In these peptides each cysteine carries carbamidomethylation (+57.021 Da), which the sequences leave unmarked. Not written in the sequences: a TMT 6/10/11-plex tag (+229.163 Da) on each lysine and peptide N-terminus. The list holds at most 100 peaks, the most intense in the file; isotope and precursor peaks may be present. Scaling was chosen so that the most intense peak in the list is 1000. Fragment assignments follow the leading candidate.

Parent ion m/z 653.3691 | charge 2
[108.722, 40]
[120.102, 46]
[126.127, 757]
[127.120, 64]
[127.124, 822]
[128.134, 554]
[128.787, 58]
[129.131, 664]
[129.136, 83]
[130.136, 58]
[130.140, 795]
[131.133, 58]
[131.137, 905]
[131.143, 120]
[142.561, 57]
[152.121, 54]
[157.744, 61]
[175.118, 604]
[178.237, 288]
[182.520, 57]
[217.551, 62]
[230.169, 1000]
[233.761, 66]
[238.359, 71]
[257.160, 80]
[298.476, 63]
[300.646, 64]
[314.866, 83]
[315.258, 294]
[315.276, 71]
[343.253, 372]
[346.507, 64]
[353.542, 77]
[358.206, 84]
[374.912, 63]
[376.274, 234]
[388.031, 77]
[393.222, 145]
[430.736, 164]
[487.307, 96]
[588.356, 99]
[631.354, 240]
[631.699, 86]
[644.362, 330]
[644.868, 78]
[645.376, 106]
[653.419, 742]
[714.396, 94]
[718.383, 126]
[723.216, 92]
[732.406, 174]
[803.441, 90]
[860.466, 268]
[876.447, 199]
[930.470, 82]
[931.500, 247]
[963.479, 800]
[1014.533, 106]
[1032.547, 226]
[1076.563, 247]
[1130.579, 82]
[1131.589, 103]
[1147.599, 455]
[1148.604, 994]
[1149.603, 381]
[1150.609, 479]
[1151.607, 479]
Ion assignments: 175.118 y1 +R | 718.383 y8 | 876.447 y10 +GT | 963.479 y11 +S | 343.253 b1 +L | 487.307 b3 +SG | 588.356 b4 +T | 645.376 b5 +G | 732.406 b6 +S | 803.441 b7 +A | 860.466 b8 +G | 931.500 b9 +A | 1032.547 b10 +T | 257.160 y2-NH3 | 358.206 y3-NH3 | 714.396 b6-H2O | 1014.533 b10-H2O | 315.258 a1 | 644.362 prec-H2O++ | 230.169 tag ion | 126.127 reporter | 127.120 reporter | 127.124 reporter | 128.134 reporter | 129.131 reporter | 129.136 reporter | 130.136 reporter | 130.140 reporter | 131.133 reporter | 131.137 reporter | 131.143 reporter | 644.868 prec-H2O++ isotope
Proposed peptides: {"LSGTGSAGATVR": "99%"}
Chemical formula: C51[13C]4H97N16[15N]O19 | Theoretical neutral mass: 1304.7251 Da | Error: -1.1 ppm | Intensity explained: 62% | Backbone bonds with an ion: 11 of 11 | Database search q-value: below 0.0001 | Source protein: Phosphoglucomutase 1 (PGM1, A0ABI7YEA0) | Position in protein: 522-533 | Taxon: Felis catus | Neutral mass: 1304.724 Da | Order taken from the database: none

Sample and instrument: Biological source: Felis catus. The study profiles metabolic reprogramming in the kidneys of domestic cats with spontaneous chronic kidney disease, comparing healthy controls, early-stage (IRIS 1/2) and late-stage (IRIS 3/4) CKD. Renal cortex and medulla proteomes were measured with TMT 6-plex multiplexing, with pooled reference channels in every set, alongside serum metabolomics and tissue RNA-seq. Sample details: material: kidney cortex. Protease for the digest: trypsin. The instrument used was Orbitrap Fusion Lumos.